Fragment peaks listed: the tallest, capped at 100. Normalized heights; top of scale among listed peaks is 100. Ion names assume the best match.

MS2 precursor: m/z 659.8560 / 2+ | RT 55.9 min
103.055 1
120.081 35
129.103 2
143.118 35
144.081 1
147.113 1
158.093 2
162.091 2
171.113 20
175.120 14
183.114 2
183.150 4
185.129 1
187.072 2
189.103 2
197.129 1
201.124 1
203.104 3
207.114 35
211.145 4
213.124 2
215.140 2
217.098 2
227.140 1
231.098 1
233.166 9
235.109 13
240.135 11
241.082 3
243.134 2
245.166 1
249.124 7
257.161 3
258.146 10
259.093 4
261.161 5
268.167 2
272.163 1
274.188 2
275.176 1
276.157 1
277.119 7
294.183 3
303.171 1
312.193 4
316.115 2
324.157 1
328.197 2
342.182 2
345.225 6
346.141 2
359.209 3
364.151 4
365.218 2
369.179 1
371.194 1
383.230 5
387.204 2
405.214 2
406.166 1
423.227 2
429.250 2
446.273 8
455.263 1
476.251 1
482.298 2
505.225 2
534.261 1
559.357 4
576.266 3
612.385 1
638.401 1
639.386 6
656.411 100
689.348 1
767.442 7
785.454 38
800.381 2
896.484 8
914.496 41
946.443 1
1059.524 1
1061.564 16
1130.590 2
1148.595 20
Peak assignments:
  175.12 y1
  274.19 y2
  345.23 y3
  446.27 y4
  559.36 y5
  656.41 y6
  785.45 y7
  914.50 y8
  1061.56 y9
  1148.60 y10
  171.11 b2
  258.15 b3
  405.21 b4
  534.26 b5
  158.09 y1-NH3
  257.16 y2-NH3
  328.20 y3-NH3
  429.25 y4-NH3
  638.40 y6-H2O
  639.39 y6-NH3
  767.44 y7-H2O
  896.48 y8-H2O
  1130.59 y10-H2O
  240.14 b3-H2O
  387.20 b4-H2O
  143.12 a2
  183.11 int. LS-H2O
  183.15 int. PL-CO
  197.13 int. LT-H2O
  201.12 int. LS
  207.11 int. SF-CO
  211.15 int. PL
  215.14 int. LT
  217.10 int. SF-H2O
  231.10 int. EE-CO
  235.11 int. SF
  241.08 int. EE-H2O
  249.12 int. FE-CO
  259.09 int. EE
  272.16 int. TAV
  277.12 int. FE
  294.18 int. PLT-H2O
  312.19 int. PLT
  346.14 int. SFE-H2O
  364.15 int. SFE
  383.23 int. PLTA
  482.30 int. PLTAV
  120.08 immonium F
Matches:
- GLSFEEPLTAVR [0.99]
PTMs: none | Chemical formula: C59H95N15O19 | Mass error: +3.5 ppm | Intensity explained: 88% | Bonds covered: 10 of 11 | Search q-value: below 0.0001 | From protein: 5'-nucleotidase, C-terminal domain protein (Modular protein) (FUT82_02800, A0A0B7GW18) | Protein positions: 223-234 | Precursor neutral mass: 1317.697 Da

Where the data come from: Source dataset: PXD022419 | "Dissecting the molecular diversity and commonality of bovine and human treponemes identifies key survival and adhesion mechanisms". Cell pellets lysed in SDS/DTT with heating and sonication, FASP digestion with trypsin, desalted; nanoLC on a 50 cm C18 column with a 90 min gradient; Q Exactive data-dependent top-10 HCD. Experimental condition: material: cell pellet. Digested with trypsin. Instrument | Q Exactive.